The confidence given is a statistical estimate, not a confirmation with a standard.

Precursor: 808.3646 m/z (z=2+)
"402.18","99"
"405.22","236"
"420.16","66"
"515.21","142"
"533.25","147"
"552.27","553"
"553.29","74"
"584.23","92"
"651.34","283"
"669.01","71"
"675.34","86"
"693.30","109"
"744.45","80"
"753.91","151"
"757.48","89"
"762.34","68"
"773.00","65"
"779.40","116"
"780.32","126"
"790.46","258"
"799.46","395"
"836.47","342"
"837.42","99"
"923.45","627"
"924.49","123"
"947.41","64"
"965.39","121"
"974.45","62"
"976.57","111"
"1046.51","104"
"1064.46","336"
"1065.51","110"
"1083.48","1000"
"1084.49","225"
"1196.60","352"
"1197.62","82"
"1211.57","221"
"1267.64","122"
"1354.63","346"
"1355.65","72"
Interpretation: TC(cam)SALC(cam)SGQVFTQ(deam)R
Confidence: 0.95
Mods: carbamidomethylation on C2, carbamidomethylation on C6 and deamidation on Q13
Elemental formula: C65H106N20O24S2
Error: +1.0 ppm
Bond coverage: 10 of 13
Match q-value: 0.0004
Neutral mass: 1614.715 Da
Order not fixed by the main ion series: T1-C2, T12-R14
Explained peaks:
"402.18","99" b4-H2O
"405.22","236" y3
"420.16","66" b4
"515.21","142" b5-H2O
"533.25","147" b5
"552.27","553" y4
"553.29","74" y4 isotope
"584.23","92" n/a
"651.34","283" y5
"669.01","71" y12-H2O²⁺
"675.34","86" b6-H2O
"693.30","109" b6
"744.45","80" n/a
"753.91","151" n/a
"757.48","89" n/a
"762.34","68" n/a
"773.00","65" n/a
"779.40","116" y6
"780.32","126" b7
"790.46","258" n/a
"799.46","395" precursor-H2O²⁺
"836.47","342" y7
"837.42","99" n/a
"923.45","627" y8
"924.49","123" y8 isotope
"947.41","64" b9-H2O
"965.39","121" b9
"974.45","62" n/a
"976.57","111" n/a
"1046.51","104" b10-H2O
"1064.46","336" b10
"1065.51","110" n/a
"1083.48","1000" y9
"1084.49","225" y9 isotope
"1196.60","352" y10
"1197.62","82" y10 isotope
"1211.57","221" b11
"1267.64","122" y11
"1354.63","346" y12
"1355.65","72" y12 isotope

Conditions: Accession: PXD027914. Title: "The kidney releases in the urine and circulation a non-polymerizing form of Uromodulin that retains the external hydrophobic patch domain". The sample was obtained from Homo sapiens. Sample conditions: method: Orbitrap Fusion Lumos, trypsin digest, CID. Protein digestion was performed with trypsin. Which fragmentation method? CID. The fragment scans are low resolution (about ±0.5 m/z).